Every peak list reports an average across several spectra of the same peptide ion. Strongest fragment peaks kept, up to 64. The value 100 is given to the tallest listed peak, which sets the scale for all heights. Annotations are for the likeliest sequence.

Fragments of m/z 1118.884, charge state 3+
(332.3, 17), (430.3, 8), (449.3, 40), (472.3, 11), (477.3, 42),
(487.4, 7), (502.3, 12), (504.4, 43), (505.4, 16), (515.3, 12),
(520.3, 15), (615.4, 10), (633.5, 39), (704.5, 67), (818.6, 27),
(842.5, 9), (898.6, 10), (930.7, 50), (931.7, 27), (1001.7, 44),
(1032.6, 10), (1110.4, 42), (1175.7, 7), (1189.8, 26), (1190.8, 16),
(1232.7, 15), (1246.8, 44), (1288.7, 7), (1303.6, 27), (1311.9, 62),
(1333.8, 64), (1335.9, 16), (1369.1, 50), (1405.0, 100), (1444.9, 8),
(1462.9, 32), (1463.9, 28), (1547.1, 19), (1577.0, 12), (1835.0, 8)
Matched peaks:
- 332.3: y3 +GKK
- 504.4: y5 +AT
- 633.5: y6 +E
- 704.5: y7 +A
- 930.7: y9 +LL
- 1001.7: y10 +A
- 1189.8: y12 +ST
- 1246.8: y13 +G
- 1333.8: y14 +S
- 1462.9: y15 +E
- 1110.4: y21^2+
- 1369.1: y26^2+
- 1547.1: y30^2+
- 477.3: b4
- 487.4: y5-17
- 615.4: y6-18
- 1444.9: y15-18
- 1032.6: y20-18^2+
- 449.3: a4
- 520.3: a5 or y16-18^3+
- 505.4: y5 13C
- 931.7: y9 13C
- 1190.8: y12 13C
- 1463.9: y15 13C
Candidates, best first: {"DFDVAADGFVVHTFEELESGSTALLAEATGKK": "very likely"}
Formula: C149H228N36O52
Calculated mass: 3353.6303 Da
Matched intensity: 69%

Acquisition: Sampled organism(s): Zea mays. Fragmentation technique: HCD. Fragment tolerance: 0.5 m/z.